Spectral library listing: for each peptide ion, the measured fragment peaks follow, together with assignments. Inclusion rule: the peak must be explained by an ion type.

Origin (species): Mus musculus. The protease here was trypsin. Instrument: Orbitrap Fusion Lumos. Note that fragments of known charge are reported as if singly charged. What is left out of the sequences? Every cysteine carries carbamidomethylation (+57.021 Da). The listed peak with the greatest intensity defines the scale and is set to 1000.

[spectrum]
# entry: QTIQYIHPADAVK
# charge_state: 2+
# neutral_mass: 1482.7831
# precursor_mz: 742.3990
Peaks
129.102, 70 = y_1-H2O
130.086, 96 = y_1-NH3
136.076, 60 = immonium Y
147.113, 160 = y_1
202.118, 74 = a_2
212.103, 188 = b_2-H2O
213.087, 46 = b_2-NH3
230.113, 182 = b_2
235.119, 45 = HP internal
242.150, 131 = IQ internal
246.181, 37 = y_2
284.125, 66 = PAD internal
317.219, 115 = y_3
325.188, 128 = b_3-H2O
326.171, 105 = b_3-NH3
343.198, 124 = b_3
355.161, 185 = PADA internal
405.214, 47 = IQY internal
414.211, 43 = YIH internal
421.184, 41 = HPAD internal
432.248, 68 = y_4
453.246, 83 = b_4-H2O
454.234, 261 = b_4-NH3
471.257, 49 = b_4
503.282, 114 = y_5
542.272, 32 = QYIH internal
600.337, 1000 = y_6
616.310, 80 = b_5-H2O
617.296, 258 = b_5-NH3
627.844, 38 = y_11(2+)
634.322, 34 = b_5
719.386, 223 = y_7-H2O
729.393, 66 = b_6-H2O
737.396, 562 = y_7
850.476, 313 = y_8
866.455, 79 = b_7-H2O
867.440, 196 = b_7-NH3
1013.541, 495 = y_9
1124.574, 269 = y_10-NH3
1141.596, 254 = y_10
1149.575, 124 = b_10-H2O
1220.613, 189 = b_11-H2O
1254.682, 251 = y_11
1338.701, 36 = y_12-NH3
Assignment confidence: 99%

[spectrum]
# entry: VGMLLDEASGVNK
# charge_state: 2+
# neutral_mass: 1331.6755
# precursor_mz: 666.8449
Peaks
129.102, 100 = a_2
130.086, 45 = y_1-NH3
147.113, 71 = y_1
157.097, 105 = b_2
244.130, 74 = y_2-NH3
261.154, 271 = y_2
288.138, 356 = b_3
302.154, 156 = GML internal
373.227, 146 = a_4
401.222, 86 = b_4
417.245, 135 = y_4
504.280, 185 = y_5
575.317, 211 = y_6
686.356, 66 = y_7-H2O
704.359, 300 = y_7
819.386, 908 = y_8
932.469, 1000 = y_9
1045.552, 384 = y_10
1176.598, 89 = y_11
1233.612, 251 = y_12
Assignment confidence: 99%

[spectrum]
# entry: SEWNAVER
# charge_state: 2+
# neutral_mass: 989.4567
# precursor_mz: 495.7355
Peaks
102.055, 18 = immonium E
158.093, 37 = y_1-NH3
159.092, 587 = immonium W
175.119, 291 = y_1
189.087, 439 = a_2
217.082, 188 = b_2
287.136, 63 = y_2-NH3
301.131, 39 = WN internal
304.163, 122 = y_2
372.167, 53 = WNA internal
379.186, 104 = y_6-NH3(2+)
403.231, 159 = y_3
474.268, 292 = y_4
487.227, 46 = prec-NH3(2+)
571.283, 117 = y_5-NH3
588.310, 676 = y_5
757.365, 75 = y_6-NH3
774.390, 1000 = y_6
885.423, 31 = y_7-H2O
903.431, 22 = y_7
Assignment confidence: 99%

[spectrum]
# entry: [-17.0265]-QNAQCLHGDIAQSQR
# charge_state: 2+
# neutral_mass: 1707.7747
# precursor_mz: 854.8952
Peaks
175.119, 263 = y_1
198.088, 75 = a_2
226.083, 217 = b_2
297.121, 124 = b_3
303.177, 59 = y_2
314.146, 88 = NAQ internal
390.213, 124 = y_3
506.255, 140 = y_9(2+)
585.213, 241 = b_5
589.309, 191 = y_5
642.813, 110 = y_11(2+)
698.324, 63 = y_12-NH3(2+)
702.397, 256 = y_6
807.360, 83 = a_7
817.426, 118 = y_7
835.357, 212 = b_7
874.446, 1000 = y_8
1007.412, 190 = b_9
1011.506, 774 = y_9
1124.591, 202 = y_10
1191.535, 87 = b_11
1284.620, 147 = y_11
Assignment confidence: 99%

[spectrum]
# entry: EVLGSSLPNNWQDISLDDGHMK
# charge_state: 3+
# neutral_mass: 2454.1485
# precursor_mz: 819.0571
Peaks
159.092, 113 = immonium W
201.123, 553 = a_2
211.108, 83 = b_2-H2O
212.103, 121 = PN internal
229.095, 41 = NN internal
229.118, 318 = b_2
278.153, 54 = y_2
324.192, 114 = b_3-H2O
326.147, 177 = PNN internal
381.215, 94 = b_4-H2O
468.248, 38 = b_5-H2O
472.236, 150 = y_4
512.224, 70 = PNNW internal
555.278, 46 = b_6-H2O
587.267, 176 = y_5
640.282, 64 = PNNWQ internal
702.291, 202 = y_6
755.309, 165 = PNNWQD internal
815.375, 186 = y_7
884.398, 52 = y_8-H2O
902.404, 665 = y_8
933.444, 33 = y_16-NH3(2+)
941.946, 58 = y_16(2+)
1015.486, 285 = y_9
1130.515, 474 = y_10
1240.563, 69 = y_11-H2O
1241.553, 138 = y_11-NH3
1258.575, 277 = y_11
1444.649, 150 = y_12
1558.690, 72 = y_13
1672.741, 41 = y_14
1752.771, 237 = y_15-NH3
1769.793, 1000 = y_15
Assignment confidence: 99%